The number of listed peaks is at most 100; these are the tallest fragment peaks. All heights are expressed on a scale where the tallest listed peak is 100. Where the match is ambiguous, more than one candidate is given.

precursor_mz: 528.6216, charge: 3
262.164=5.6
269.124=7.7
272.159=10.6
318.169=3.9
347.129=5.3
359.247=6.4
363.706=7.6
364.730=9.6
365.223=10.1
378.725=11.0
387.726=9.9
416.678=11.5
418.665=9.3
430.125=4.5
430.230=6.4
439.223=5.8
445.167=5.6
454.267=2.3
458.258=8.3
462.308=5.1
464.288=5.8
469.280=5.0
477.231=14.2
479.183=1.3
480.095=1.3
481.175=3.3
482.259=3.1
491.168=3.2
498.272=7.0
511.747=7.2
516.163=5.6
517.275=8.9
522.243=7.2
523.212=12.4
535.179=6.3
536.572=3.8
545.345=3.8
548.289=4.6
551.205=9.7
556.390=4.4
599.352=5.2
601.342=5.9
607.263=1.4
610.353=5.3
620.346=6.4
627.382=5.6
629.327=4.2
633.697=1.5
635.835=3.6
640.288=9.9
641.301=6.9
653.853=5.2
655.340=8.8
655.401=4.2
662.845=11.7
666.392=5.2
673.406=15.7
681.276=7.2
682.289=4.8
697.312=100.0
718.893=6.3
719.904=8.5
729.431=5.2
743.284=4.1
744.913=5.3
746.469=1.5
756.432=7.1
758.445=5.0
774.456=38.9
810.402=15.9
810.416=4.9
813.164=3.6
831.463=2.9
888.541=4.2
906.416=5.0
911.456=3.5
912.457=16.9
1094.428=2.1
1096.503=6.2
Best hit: FIKVGQTLGYSNEK
P(correct): 99%
Molecular formula: C72H114N18O22 | Mass error: +4.7 ppm | Cleavages seen: 7 of 13 | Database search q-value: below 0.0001 | Species: Flavobacterium johnsoniae
Peak labels:
477.231 → y4
640.288 → y5
697.312 → y6
810.402 → y7
911.456 → y8
718.893 → y13 2+
545.345 → b5
673.406 → b6
774.456 → b7
387.726 → b7 2+
511.747 → y9-NH3 2+
655.401 → b6-H2O
756.432 → b7-H2O
378.725 → b7-H2O 2+
272.159 → TLG internal

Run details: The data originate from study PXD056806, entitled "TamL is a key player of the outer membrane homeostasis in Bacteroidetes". Derived from Flavobacterium johnsoniae. Conditions of this sample: medium: CYE medium. Proteolysis: trypsin. Acquisition was done on timsTOF Pro.